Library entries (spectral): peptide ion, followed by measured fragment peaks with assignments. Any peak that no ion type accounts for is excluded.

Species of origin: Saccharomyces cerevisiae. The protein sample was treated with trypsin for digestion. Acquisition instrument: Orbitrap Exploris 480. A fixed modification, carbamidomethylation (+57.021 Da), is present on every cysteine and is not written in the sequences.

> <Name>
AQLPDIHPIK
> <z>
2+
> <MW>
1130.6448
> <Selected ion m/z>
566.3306
peak_mz|Relative intensity|Annotation
110.072|176|Imm-H
129.102|239|y1-H2O+
147.113|253|y1+
183.077|414|b2-NH3+
200.103|999|b2+
313.188|142|b3+
357.251|273|y3+
410.238|203|b4+
463.231|273|PDIH internal
607.395|241|y5+
819.471|540|y7+
932.558|170|y8+
Match probability: 99%

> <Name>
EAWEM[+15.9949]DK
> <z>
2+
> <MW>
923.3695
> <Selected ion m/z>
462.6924
peak_mz|Relative intensity|Annotation
102.055|123|a1+
129.103|155|y1-H2O+
130.086|92|y1-NH3+
147.113|160|y1+
159.092|999|Imm-W
173.092|247|a2+
183.077|168|b2-H2O+
262.138|121|y2+
345.176|86|y3-CH4SO+
354.139|277|y5-NH3++
362.650|65|y5++
369.154|135|b3-H2O+
409.176|296|y3+
474.221|210|y4-CH4SO+
520.208|285|y4-H2O+
538.218|452|y4+
578.191|34|WEM[+15.9949]D internal
660.295|184|y5-CH4SO+
724.297|223|y5+
Match probability: 99%